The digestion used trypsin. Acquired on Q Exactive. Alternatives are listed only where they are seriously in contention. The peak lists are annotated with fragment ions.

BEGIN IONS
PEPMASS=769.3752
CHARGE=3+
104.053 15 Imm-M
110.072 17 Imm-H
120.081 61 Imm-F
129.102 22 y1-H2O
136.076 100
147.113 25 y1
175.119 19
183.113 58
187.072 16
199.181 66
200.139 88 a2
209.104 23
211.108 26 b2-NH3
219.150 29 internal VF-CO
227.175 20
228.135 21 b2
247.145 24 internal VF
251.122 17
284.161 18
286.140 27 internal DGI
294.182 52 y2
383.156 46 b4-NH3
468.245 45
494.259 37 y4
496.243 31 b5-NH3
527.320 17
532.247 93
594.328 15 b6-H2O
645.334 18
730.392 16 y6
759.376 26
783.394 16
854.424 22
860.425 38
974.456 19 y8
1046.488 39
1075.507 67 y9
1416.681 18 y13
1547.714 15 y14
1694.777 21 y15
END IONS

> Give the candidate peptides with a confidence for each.
QVDGIVFMGGNITDEHVAEFK
Chance of being right: 99%
Next best: none